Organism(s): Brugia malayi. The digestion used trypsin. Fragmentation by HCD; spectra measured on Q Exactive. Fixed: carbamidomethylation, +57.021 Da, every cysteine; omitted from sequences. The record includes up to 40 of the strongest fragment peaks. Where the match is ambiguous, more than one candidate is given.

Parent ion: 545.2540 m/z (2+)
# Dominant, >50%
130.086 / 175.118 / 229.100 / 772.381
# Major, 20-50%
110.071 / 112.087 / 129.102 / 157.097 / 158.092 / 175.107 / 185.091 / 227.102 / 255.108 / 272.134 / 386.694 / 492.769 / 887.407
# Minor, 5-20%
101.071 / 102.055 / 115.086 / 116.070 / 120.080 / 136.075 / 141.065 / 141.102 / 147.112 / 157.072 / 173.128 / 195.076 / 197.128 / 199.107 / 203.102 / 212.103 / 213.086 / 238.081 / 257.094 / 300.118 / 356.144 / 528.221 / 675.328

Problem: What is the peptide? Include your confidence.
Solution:
1. TTDPEELER (good, 95%)

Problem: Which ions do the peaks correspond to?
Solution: immonium E 102.06, immonium R-NH3 112.09, y1-NH3 158.09, a2 175.11, y1 175.12, b2-H2O 185.09, b2 203.10, b3-H2O 300.12, internal PEE 356.14, y6²⁺ 386.69, y5 675.33, y6 772.38, y7 887.41

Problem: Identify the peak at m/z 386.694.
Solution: m/z 386.694 is labelled y6²⁺, which refers to the last 6 residues (PEELER), charge 2+.

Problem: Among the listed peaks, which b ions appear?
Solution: b2.

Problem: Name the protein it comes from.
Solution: Bm5742 (bma-drr-2, A0A1U7F4A5), residues 187 to 195.

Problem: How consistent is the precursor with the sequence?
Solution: By calculation the m/z is 545.2566, which means an error of -4.7 ppm.